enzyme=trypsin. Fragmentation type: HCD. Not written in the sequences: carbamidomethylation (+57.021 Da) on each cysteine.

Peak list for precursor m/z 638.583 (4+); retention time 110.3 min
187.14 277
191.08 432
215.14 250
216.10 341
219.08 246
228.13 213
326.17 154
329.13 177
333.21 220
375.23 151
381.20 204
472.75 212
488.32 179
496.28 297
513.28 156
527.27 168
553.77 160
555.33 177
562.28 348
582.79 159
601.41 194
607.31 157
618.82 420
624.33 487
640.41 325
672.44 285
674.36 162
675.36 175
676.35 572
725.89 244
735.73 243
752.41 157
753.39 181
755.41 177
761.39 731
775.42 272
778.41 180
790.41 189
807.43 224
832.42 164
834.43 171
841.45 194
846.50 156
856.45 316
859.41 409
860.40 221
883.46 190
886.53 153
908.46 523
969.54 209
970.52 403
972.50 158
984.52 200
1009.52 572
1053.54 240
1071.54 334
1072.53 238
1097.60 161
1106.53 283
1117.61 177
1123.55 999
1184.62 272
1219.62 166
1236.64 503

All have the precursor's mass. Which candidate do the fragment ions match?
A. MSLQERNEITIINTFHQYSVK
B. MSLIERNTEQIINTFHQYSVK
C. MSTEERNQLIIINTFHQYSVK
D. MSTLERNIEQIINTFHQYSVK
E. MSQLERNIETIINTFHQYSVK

Candidate E, MSQLERNIETIINTFHQYSVK.

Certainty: very strong
Peaks accounted for:
int(TI-CO): 187.14
a2: 191.08
int(TI): 215.14
int(SQ): 216.10
b2: 219.08
int(NI): 228.13
b3-H2O: 329.13
y3: 333.21
y6²⁺: 381.20
y4: 496.28
int(LERN): 513.28
y13³⁺: 527.27
y9-NH3²⁺: 553.77
y9²⁺: 562.28
y5-NH3: 607.31
y10²⁺: 618.82
y5: 624.33
y11²⁺: 675.36
y12²⁺: 725.89
y18³⁺: 735.73
y6: 761.39
y19³⁺: 778.41
y13²⁺: 790.41
y20³⁺: 807.43
b7: 859.41
y7: 908.46
b8: 972.50
y8: 1009.52
y9-NH3: 1106.53
y9: 1123.55
y10-NH3: 1219.62
y10: 1236.64